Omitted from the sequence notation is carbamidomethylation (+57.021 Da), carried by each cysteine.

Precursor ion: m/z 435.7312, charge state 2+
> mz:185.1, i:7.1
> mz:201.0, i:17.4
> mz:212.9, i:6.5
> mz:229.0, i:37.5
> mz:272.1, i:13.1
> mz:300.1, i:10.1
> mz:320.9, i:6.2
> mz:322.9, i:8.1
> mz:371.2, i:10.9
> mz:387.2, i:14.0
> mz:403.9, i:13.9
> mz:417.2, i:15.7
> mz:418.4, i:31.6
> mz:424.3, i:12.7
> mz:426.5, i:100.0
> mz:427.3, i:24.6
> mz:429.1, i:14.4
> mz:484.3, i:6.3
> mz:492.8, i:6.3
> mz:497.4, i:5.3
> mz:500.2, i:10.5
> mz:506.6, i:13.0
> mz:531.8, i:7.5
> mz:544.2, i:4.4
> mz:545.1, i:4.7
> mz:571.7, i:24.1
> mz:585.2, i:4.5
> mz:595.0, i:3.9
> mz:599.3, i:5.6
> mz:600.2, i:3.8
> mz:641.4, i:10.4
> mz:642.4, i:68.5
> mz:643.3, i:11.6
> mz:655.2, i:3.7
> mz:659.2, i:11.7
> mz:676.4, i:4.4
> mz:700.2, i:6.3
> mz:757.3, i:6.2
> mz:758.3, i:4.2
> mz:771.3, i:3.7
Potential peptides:
#1 VEAALDSR[Label:13C(6)15N(4)] [99%]
Modifications: a heavy SILAC label on R8; Chemical formula: C29[13C]6H61N7[15N]4O14; From protein: Small ribosomal subunit protein mS26 (MRPS26, Q9BYN8); Stretches of unproven order: none
Fragment assignments:
> mz:185.1, i:7.1, ion:y1
> mz:201.0, i:17.4, ion:a2
> mz:212.9, i:6.5, ion:?
> mz:229.0, i:37.5, ion:b2
> mz:272.1, i:13.1, ion:y2 or a3
> mz:300.1, i:10.1, ion:b3
> mz:320.9, i:6.2, ion:?
> mz:322.9, i:8.1, ion:?
> mz:371.2, i:10.9, ion:b4
> mz:387.2, i:14.0, ion:y3
> mz:403.9, i:13.9, ion:?
> mz:417.2, i:15.7, ion:?
> mz:418.4, i:31.6, ion:?
> mz:424.3, i:12.7, ion:?
> mz:426.5, i:100.0, ion:parent-H2O++
> mz:427.3, i:24.6, ion:?
> mz:429.1, i:14.4, ion:?
> mz:484.3, i:6.3, ion:b5
> mz:492.8, i:6.3, ion:?
> mz:497.4, i:5.3, ion:?
> mz:500.2, i:10.5, ion:y4
> mz:506.6, i:13.0, ion:?
> mz:531.8, i:7.5, ion:?
> mz:544.2, i:4.4, ion:?
> mz:545.1, i:4.7, ion:?
> mz:571.7, i:24.1, ion:?
> mz:585.2, i:4.5, ion:?
> mz:595.0, i:3.9, ion:?
> mz:599.3, i:5.6, ion:b6
> mz:600.2, i:3.8, ion:?
> mz:641.4, i:10.4, ion:?
> mz:642.4, i:68.5, ion:y6
> mz:643.3, i:11.6, ion:y6 M+1
> mz:655.2, i:3.7, ion:?
> mz:659.2, i:11.7, ion:?
> mz:676.4, i:4.4, ion:?
> mz:700.2, i:6.3, ion:?
> mz:757.3, i:6.2, ion:?
> mz:758.3, i:4.2, ion:?
> mz:771.3, i:3.7, ion:y7

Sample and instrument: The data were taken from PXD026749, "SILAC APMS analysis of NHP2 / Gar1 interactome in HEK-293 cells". The sample material stems from Homo sapiens. Sample conditions: strain: HEK293 Flp-In T-REx; material: GFP-Trap immunoprecipitate from whole-cell extract; treatment: doxycycline induction of GFP-tagged bait; time: 3 h induction; extract: SDS-PAGE gel slices, in-gel trypsin digest; mixed silac conditions: parental control cells (light), GFP-NHP2 (medium), GFP-GAR1 (heavy). The proteins were cleaved with trypsin. Acquired on LTQ Orbitrap Elite. Expect fragment mass errors of up to 0.5 m/z.